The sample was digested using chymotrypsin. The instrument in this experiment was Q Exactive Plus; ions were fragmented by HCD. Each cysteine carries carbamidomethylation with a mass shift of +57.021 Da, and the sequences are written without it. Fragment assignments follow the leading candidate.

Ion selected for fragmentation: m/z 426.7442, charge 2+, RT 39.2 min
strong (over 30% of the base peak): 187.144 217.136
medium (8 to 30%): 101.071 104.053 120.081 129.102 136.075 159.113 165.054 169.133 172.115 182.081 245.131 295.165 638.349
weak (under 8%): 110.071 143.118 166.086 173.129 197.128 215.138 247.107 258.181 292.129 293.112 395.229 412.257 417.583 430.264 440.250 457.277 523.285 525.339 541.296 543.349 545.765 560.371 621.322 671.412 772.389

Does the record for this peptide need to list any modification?
No, none.

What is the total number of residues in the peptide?
Peptide length = 7 residues.

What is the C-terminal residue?
Y = tyrosine.

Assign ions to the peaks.
101.071  imm Q
136.075  imm Y
182.081  y1
187.144  a2
197.128  b2-H2O
215.138  b2
292.129  y2-H2O
293.112  y2-NH3
412.257  b4-H2O
430.264  b4
457.277  int KSIQ
525.339  b5-H2O
543.349  b5
621.322  y5-NH3
638.349  y5
671.412  b6

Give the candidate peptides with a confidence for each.
TLKSIQY
Estimated confidence: 98%
Other contenders: none